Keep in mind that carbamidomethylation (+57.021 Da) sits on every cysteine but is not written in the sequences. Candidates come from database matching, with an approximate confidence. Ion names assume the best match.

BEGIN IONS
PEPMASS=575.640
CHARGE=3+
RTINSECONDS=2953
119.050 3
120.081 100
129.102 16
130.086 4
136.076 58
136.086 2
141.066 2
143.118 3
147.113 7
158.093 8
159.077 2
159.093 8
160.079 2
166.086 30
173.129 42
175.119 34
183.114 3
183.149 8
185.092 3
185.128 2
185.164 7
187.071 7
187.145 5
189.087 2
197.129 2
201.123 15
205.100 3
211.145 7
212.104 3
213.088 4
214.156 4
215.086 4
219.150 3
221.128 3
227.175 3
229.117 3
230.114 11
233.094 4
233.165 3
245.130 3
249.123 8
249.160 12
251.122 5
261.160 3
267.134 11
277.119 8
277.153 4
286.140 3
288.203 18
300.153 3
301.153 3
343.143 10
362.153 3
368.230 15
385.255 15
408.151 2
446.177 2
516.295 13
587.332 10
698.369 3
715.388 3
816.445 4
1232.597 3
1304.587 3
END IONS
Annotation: 120.08 is imm. F, 136.08 is imm. Y, 158.09 is y1-NH3, 159.08 is internal GE-CO, 173.13 is a2, 175.12 is y1, 183.11 is b2-H2O, 183.15 is internal PL-CO, 187.07 is internal GE, 201.12 is b2, 211.15 is internal PL, 212.10 is internal TQ-H2O, 221.13 is internal FT-CO, 229.12 is internal EV, 230.11 is internal TQ, 249.12 is internal FT, 249.16 is internal LY-CO, 277.15 is internal LY, 286.14 is internal GEV, 288.20 is y2, 300.15 is internal LGE, 301.15 is internal TQA, 368.23 is y3-NH3, 385.26 is y3, 516.30 is y4, 587.33 is y5, 698.37 is y6-NH3, 715.39 is y6, 816.45 is y7
First choice: SLYLGEVFTQAMPLR (prob. 99%)
PTMs: none
Molecular formula: C79H125N19O22S
Protein: UDP-GlcNAc:betaGal beta-1,3-N-acetylglucosaminyltransferase 8 (B3GNT8, Q7Z7M8)
Position in protein: 270-284
Organism: Homo sapiens
Order not shown by the fragments: S1-L2, Y3-F8

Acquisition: Organism(s): Homo sapiens. Proteins were cut into peptides with trypsin. Fragmented using HCD.